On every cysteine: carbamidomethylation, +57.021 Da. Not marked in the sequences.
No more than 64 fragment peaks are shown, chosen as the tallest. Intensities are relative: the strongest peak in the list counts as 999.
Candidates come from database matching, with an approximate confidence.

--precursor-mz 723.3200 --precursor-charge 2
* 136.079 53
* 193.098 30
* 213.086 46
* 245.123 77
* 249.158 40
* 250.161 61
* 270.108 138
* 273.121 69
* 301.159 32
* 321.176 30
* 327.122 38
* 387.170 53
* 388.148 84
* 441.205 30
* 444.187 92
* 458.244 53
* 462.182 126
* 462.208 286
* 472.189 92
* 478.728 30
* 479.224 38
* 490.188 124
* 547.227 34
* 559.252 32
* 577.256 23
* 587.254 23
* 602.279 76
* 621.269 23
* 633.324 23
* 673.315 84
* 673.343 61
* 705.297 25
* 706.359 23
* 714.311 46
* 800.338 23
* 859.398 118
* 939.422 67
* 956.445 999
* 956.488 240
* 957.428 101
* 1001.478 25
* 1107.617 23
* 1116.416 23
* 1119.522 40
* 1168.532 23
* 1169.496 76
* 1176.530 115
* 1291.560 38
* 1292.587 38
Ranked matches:
  GPDGYPGEAGSPGER, 0.99
Mods: none | Molecular formula: C60H88N18O24 | Theoretical neutral mass: 1444.6219 Da | Share of listed intensity explained: 55% | Bond coverage: 8 of 14 | Order not fixed by the main ion series: G1-P2, G7-E8, G10-S11, P12-R15
Identified fragments:
458.244 → y4
602.279 → y6 +GS
673.315 → y7 +A
859.398 → y9 +GE
956.445 → y10 +P
478.728 → y10^2+
1119.522 → y11 +Y
1176.530 → y12 +G
1291.560 → y13 +D
270.108 → b3 +GPD
490.188 → b5 +GY
587.254 → b6 +P
441.205 → y4-NH3
939.422 → y10-NH3
472.189 → b5-H2O
559.252 → a6
714.311 → precursor-H2O^2+
213.086 → PD internal
136.079 → imm. Y

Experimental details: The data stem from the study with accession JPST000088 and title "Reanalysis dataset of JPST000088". Sample from Homo sapiens. Digestion of the proteins employed trypsin. MS used: TripleTOF 5600.